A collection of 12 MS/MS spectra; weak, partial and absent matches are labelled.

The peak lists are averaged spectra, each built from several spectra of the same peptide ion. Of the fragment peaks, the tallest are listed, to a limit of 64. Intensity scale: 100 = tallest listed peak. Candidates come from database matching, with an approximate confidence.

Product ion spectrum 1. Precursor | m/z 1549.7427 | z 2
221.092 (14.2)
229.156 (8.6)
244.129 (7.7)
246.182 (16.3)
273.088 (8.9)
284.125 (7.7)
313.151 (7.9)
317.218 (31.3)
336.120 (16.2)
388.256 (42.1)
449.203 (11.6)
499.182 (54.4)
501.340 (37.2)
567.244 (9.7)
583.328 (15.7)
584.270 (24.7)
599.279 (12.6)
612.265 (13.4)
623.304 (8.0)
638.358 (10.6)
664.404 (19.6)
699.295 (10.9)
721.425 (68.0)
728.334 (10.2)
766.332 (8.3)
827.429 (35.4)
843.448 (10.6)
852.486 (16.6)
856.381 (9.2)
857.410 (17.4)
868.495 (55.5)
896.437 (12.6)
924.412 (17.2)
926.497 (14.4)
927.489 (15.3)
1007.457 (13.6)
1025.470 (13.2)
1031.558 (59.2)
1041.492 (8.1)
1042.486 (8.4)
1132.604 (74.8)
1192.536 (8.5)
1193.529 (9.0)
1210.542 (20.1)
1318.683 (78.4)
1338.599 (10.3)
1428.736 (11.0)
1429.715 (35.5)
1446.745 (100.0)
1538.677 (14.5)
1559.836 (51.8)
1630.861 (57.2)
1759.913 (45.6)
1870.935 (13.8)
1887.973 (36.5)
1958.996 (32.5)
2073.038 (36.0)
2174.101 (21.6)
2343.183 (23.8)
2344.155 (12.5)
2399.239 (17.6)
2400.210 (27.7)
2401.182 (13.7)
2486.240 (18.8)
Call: YGYDISGPATN[Deamidated]AQEAIQWTYFGYLAAVK (tentative, 55%); YGYDISGPATNAQ[Deamidated]EAIQWTYFGYLAAVK (tentative, 45%)
From protein: Formate acetyltransferase 1 (pflB, P09373) | Protein positions: 241-268
Peaks accounted for for the leading candidate:
  1446.75 y12
  1318.68 y11
  1132.60 y10
  721.43 y7
  1031.56 y9
  1630.86 y14
  868.50 y8
  499.18 b4
  1559.84 y13
  1759.91 y15
  388.26 y4
  501.34 y5
  1887.97 y16
  1429.72 y12-17
  1959.00 y17
  317.22 y3
  2400.21 y22
  584.27 a5
  2343.18 y21
  664.40 y6
  924.41 b9
  246.18 y2
  336.12 int GYD
  221.09 b2
  1870.94 y16-17
  2401.18 y22+i
  1007.46 b10-18
  612.27 b5
  2344.16 y21+i
  449.20 int GYDI
  1428.74 y12-18
  699.30 b6
  229.16 y2-17
  313.15 int SGPA

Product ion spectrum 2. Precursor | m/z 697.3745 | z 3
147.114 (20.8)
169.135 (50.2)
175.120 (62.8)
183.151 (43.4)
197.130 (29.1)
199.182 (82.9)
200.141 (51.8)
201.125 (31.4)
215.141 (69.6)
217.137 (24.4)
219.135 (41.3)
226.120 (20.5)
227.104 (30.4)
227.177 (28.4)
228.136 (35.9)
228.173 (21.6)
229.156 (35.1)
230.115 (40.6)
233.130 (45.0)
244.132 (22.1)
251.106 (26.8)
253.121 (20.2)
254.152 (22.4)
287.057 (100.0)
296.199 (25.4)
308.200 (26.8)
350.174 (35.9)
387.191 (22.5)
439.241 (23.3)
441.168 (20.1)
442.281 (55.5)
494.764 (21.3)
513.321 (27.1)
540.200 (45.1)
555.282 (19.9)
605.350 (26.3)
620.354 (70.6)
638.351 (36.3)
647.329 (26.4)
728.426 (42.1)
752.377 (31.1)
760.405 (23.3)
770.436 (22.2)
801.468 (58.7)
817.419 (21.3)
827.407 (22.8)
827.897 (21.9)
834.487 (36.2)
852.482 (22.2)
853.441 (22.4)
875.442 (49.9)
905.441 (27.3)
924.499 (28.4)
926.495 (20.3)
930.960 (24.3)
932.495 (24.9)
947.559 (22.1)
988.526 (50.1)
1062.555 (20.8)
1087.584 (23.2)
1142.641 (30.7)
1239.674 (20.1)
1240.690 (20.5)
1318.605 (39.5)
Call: VKVGDTVIEFD[Methylthio]LPLLEEK (tentative, 60%); something unlisted (tentative, 40%)
Peaks accounted for:
  728.43 y6
  834.49 b15-18^2
  924.50 b9-17
  387.19 y3-18
  228.17 b2
  147.11 y1

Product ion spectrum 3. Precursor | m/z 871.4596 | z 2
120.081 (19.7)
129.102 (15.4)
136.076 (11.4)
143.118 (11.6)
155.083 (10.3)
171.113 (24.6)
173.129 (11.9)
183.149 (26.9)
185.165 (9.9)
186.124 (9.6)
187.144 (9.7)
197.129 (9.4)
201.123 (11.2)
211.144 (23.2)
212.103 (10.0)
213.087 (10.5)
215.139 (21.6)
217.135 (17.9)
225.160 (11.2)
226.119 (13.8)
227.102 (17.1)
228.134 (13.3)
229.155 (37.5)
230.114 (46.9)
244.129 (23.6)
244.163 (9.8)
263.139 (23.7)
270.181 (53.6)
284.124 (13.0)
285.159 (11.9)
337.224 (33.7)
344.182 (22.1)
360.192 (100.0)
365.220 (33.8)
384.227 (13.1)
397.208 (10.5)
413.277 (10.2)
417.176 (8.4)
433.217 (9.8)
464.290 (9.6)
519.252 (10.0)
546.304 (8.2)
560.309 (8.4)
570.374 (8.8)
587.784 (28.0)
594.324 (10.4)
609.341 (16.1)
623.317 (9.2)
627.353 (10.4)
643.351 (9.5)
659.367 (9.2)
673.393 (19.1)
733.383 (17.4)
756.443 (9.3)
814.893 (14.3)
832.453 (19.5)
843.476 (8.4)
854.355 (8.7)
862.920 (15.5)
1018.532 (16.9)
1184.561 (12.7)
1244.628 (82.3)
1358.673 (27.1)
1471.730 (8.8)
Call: GLVIN[Deamidated]PEWVTLAESGR (good, 90%)
Formula: C78H124N20O25 | Calculated mass: 1740.9046 Da
Peaks accounted for:
  1244.63 y11
  270.18 b3
  171.11 b2
  832.45 y8
  733.38 y7
  1018.53 y9
  143.12 a2
  519.25 y5

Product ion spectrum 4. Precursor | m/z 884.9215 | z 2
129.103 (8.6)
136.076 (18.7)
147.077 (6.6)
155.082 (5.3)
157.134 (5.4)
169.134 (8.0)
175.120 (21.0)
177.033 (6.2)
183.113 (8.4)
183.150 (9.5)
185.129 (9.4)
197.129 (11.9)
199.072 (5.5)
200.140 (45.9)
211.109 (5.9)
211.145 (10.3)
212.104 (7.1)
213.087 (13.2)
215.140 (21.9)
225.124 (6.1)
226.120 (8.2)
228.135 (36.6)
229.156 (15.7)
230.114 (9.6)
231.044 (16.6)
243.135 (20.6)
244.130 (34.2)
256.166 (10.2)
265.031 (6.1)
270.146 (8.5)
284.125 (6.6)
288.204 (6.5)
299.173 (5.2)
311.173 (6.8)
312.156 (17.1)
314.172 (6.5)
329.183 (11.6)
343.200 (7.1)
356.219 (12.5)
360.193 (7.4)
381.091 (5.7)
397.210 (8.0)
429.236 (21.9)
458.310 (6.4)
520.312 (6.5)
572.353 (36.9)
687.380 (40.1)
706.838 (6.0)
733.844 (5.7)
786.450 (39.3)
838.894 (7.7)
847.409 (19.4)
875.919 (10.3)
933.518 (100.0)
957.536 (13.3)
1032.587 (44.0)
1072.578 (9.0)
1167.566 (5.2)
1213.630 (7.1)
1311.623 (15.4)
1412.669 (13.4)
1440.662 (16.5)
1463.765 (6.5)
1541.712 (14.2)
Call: NLTC[Glutathione]VFVDNGLLR (firm, 99%)
Formula: C74H121N21O25S2 | Calculated mass: 1767.8284 Da | From protein: GMP synthase [glutamine-hydrolyzing] (guaA, P04079) | Protein positions: 254-266
Peaks accounted for:
  933.52 y8
  200.14 a2
  1032.59 y9
  687.38 y6
  786.45 y7
  572.35 y5
  228.14 b2
  215.14 int LT
  175.12 y1
  312.16 b3-17
  1440.66 y10
  1541.71 y11
  197.13 int LT-18
  329.18 b3
  875.92 p-18^2
  311.17 b3-18
  288.20 y2
  458.31 y4
  211.11 b2-17

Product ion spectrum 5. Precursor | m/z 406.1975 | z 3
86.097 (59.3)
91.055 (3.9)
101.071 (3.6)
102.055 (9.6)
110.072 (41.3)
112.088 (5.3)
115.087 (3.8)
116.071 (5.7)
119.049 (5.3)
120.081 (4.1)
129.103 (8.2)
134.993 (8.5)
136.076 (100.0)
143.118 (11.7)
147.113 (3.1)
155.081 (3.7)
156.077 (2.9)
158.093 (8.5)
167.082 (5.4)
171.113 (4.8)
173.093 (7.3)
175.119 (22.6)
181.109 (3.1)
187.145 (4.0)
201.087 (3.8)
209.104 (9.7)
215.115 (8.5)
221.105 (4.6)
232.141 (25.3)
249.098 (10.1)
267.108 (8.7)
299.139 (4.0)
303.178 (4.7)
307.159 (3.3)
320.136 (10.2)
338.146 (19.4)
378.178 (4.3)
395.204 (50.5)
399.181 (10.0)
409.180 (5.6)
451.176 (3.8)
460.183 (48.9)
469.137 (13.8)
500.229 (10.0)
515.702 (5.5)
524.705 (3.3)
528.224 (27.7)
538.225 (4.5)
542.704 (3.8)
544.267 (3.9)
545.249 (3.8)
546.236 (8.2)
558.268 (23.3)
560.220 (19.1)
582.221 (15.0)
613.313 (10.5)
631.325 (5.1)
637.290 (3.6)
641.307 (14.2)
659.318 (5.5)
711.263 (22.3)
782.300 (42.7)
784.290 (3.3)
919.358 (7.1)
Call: EMREIYYGR (firm, 99%)
Formula: C53H81N15O16S | Calculated mass: 1215.5706 Da | From protein: S-adenosylmethionine decarboxylase proenzyme (speD, P0A7F6) | Protein positions: 251-259
Peaks accounted for:
  136.08 imm. Y
  86.10 imm. L/I
  395.20 y3
  528.22 b4-18
  232.14 y2
  558.27 y4
  175.12 y1
  641.31 b5-18
  399.18 b3-18
  102.06 a1
  215.12 y2-17
  158.09 y1-17
  546.24 b4
  659.32 b5
  112.09 imm. R-17
  631.33 a5
  378.18 y3-17
  544.27 y8^2

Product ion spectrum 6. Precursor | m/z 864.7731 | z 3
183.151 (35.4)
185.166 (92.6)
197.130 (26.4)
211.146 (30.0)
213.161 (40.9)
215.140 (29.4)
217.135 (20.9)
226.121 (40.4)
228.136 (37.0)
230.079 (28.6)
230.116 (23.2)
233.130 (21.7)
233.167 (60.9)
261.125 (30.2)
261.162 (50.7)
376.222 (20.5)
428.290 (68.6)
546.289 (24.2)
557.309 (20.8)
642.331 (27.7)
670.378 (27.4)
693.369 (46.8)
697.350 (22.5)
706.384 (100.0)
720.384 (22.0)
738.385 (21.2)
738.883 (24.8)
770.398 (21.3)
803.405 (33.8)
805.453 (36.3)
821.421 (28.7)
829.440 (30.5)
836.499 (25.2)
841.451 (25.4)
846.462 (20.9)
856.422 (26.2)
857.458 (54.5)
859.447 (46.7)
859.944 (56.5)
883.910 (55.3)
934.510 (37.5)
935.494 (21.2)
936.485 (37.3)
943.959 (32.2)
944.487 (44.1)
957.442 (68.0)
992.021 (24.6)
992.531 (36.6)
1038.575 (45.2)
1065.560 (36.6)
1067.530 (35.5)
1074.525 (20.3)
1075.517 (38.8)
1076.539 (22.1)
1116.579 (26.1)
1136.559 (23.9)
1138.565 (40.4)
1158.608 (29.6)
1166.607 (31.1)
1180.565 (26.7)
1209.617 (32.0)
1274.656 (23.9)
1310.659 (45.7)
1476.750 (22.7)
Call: PDGTKVEELNKATAAMMVPFDSIK (good, 90%)
Formula: C113H186N28O37S2 | Calculated mass: 2591.2975 Da | From protein: Protein YdgH (ydgH, P76177) | Protein positions: 243-266
Peaks accounted for:
  706.38 y6
  859.94 y16-18^2
  1310.66 y12
  1038.58 y19-18^2
  1138.57 y10
  936.49 y8
  1065.56 b10-18
  992.53 b19^2
  805.45 y7
  1067.53 y9
  803.41 y15-18^2
  943.96 b18^2
  1209.62 y11
  856.42 b8
  935.49 b18-17^2

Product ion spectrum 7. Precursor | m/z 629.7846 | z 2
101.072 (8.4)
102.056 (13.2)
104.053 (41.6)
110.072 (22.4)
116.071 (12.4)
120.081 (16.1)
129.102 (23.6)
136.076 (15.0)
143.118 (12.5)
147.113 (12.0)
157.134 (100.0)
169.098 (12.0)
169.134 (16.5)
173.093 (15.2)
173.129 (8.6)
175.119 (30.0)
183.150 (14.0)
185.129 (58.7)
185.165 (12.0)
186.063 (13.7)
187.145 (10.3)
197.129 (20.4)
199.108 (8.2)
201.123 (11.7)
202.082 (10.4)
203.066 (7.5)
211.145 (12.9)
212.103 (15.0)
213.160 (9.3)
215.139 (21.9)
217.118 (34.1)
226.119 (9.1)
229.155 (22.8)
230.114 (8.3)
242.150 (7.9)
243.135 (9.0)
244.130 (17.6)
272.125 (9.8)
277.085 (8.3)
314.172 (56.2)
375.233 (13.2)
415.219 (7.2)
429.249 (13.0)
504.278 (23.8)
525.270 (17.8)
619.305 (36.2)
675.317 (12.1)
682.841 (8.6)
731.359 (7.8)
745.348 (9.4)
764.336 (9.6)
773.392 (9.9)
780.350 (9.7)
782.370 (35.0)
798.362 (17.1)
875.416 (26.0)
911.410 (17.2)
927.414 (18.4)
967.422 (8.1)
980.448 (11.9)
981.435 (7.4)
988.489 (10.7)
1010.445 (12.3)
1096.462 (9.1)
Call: ALM[Oxidation]E[Oxidation]YDESLR (firm, 99%)
Formula: C52H83N13O21S | Calculated mass: 1257.5547 Da | From protein: Small ribosomal subunit protein uS9 (rpsI, P0A7X3) | Protein positions: 86-95
Peaks accounted for:
  157.13 a2
  185.13 b2
  104.05 imm. M
  619.31 y5
  782.37 y6
  175.12 y1
  504.28 y4
  927.41 y7
  136.08 imm. Y
  102.06 imm. E
  375.23 y3
  1010.45 y8-64

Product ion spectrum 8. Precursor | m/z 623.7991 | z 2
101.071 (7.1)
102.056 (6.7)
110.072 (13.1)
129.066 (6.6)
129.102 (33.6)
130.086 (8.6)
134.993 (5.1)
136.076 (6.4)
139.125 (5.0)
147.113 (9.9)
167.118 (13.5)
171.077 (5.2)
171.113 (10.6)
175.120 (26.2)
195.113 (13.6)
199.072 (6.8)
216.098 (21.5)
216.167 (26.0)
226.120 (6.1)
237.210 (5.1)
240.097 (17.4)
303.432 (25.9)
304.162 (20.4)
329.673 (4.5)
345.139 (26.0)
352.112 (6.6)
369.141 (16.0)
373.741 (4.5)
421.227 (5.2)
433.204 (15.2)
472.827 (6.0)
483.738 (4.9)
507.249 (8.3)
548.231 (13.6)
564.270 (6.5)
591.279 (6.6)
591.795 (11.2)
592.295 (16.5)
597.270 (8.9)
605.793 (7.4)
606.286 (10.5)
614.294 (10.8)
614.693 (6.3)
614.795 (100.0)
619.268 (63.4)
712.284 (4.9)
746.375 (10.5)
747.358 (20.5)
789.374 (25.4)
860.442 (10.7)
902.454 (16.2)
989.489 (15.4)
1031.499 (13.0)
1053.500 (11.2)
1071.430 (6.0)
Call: TNELK[Acetyl]ADEER (firm, 99%)
Formula: C50H83N15O22 | Calculated mass: 1245.5837 Da | From protein: Trigger factor (tig, P0A850) | Protein positions: 357-366
Peaks accounted for:
  614.80 p-18^2
  619.27 y5
  175.12 y1
  345.14 b3
  789.37 y6
  216.10 b2
  304.16 y2
  902.45 y7
  433.20 y3
  548.23 y4
  1031.50 y8
  507.25 y8-18^2
  199.07 b2-17
  102.06 imm. E
  564.27 y9-18^2

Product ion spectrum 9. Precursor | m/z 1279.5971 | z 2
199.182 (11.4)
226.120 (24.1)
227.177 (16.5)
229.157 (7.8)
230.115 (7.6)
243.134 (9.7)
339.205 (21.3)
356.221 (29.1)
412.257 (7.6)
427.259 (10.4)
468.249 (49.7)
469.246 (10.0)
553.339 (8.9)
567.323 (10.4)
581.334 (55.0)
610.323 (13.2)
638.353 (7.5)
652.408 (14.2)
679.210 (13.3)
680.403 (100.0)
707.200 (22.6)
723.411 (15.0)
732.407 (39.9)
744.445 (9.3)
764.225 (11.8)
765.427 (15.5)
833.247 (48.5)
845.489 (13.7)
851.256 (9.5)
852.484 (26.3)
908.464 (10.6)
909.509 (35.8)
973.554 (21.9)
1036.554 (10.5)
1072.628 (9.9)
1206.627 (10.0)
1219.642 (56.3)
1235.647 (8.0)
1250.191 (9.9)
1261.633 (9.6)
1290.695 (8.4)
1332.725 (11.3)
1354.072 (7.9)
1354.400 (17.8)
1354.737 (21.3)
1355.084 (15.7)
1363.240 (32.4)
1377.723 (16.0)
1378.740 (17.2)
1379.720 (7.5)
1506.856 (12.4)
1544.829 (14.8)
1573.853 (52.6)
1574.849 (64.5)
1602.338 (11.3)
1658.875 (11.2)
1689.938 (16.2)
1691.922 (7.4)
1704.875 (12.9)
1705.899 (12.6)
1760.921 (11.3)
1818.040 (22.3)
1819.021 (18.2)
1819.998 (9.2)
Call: QYCPVCGSM[Oxidation]PVSSMVQIGTTQGLR (good, 85%); something unlisted (speculative, 15%)
Formula: C106H176N30O35S4 | Calculated mass: 2557.1797 Da | From protein: Protein FdhE (fdhE, P13024) | Protein positions: 188-211
Peaks accounted for:
  1574.85 y15+i
  1573.85 y15
  732.41 y7
  973.55 y9
  1378.74 y13+i
  1377.72 y13
  845.49 y8
  1072.63 y10
  1290.70 y12
  1379.72 y13+2i

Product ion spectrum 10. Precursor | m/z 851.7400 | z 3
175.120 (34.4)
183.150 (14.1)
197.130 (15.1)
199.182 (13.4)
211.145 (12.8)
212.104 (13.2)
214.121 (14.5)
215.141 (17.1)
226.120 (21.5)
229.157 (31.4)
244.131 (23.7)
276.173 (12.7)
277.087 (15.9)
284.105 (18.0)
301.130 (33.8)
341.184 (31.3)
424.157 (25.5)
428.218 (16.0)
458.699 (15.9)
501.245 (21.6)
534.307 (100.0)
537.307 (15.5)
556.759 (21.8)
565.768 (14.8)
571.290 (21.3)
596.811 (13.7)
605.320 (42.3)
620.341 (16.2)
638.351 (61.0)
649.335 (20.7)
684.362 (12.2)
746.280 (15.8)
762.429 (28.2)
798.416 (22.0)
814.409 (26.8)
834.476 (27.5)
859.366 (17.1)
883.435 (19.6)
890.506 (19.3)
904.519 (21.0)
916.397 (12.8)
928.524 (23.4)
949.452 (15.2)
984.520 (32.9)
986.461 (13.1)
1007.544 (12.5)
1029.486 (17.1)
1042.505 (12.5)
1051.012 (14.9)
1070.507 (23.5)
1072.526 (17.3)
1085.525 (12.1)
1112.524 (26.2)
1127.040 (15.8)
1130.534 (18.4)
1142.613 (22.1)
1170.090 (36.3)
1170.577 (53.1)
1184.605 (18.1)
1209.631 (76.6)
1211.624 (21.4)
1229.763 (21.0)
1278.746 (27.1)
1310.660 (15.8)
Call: WNLGWMHDTLDYMKLDPVYR (good, 90%)
Formula: C118H169N29O31S2 | Calculated mass: 2552.1981 Da | From protein: 1,4-alpha-glucan branching enzyme GlgB (glgB, P07762) | Protein positions: 481-500
Peaks accounted for:
  534.31 y4
  175.12 y1
  301.13 b2
  762.43 y6
  1070.51 y17^2
  649.34 y5
  883.44 y14^2
  890.51 y7
  1184.61 y9
  284.11 b2-17
  1127.04 y18^2

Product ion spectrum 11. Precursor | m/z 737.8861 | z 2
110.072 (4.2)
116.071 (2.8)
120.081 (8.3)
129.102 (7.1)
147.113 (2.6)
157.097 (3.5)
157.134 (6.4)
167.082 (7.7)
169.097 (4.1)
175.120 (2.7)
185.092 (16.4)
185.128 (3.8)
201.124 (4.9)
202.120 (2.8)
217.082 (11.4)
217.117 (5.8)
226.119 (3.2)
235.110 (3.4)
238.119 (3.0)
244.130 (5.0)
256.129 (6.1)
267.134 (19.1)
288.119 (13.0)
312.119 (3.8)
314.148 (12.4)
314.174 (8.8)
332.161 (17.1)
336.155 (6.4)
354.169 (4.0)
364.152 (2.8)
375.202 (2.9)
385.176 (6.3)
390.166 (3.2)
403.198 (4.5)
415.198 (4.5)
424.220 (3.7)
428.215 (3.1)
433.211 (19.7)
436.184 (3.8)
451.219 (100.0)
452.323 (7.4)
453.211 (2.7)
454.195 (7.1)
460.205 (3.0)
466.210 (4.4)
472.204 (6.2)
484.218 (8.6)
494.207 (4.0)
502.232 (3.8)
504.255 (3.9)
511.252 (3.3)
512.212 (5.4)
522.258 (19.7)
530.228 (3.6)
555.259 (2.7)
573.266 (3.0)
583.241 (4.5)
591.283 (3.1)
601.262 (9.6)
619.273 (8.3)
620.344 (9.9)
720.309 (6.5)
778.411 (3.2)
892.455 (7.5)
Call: ALGNNINGTPVNYK (good, 90%)
Formula: C64H103N19O21 | Calculated mass: 1473.7576 Da | From protein: Metalloprotease YcaL (ycaL, P43674) | Protein positions: 83-96
Peaks accounted for:
  620.34 y5
  892.46 y8
  129.10 y1-18
  157.13 a2
  185.13 b2
  424.22 y3
  778.41 y7
  453.21 b5-17
  147.11 y1

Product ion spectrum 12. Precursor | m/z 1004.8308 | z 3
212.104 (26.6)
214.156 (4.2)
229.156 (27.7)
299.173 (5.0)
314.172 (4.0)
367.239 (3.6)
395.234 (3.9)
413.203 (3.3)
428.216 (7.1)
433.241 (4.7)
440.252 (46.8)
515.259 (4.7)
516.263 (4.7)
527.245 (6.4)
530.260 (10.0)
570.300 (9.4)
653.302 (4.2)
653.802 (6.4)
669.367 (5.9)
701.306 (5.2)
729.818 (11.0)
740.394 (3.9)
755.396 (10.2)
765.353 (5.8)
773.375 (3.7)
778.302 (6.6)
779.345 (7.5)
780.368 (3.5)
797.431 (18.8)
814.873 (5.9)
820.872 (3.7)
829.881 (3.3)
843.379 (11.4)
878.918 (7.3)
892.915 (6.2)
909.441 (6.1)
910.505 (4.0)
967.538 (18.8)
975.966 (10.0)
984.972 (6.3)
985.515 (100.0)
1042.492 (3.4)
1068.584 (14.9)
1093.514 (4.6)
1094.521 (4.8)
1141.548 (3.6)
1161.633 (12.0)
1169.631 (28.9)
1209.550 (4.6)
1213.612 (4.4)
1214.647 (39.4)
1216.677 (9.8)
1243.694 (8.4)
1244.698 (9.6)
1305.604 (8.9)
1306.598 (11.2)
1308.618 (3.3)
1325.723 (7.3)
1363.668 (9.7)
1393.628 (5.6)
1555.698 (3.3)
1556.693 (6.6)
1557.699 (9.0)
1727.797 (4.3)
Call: INPEANHEHVCLLGC[Carbamidomethyl]GVTTGIGAVHNTAK (good, 90%)
Formula: C127H206N40O41S2 | Calculated mass: 3011.4706 Da | From protein: S-(hydroxymethyl)glutathione dehydrogenase (frmA, P25437) | Protein positions: 155-183
Peaks accounted for:
  1169.63 y12
  967.54 y10
  797.43 y8
  1068.58 y11
  570.30 y5
  1325.72 y14
  669.37 y6
  299.17 int GIGA
  433.24 y4
  910.51 y9
  1141.55 b10

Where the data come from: The sample analysed here came from Escherichia coli. The experiment used HCD for fragmentation.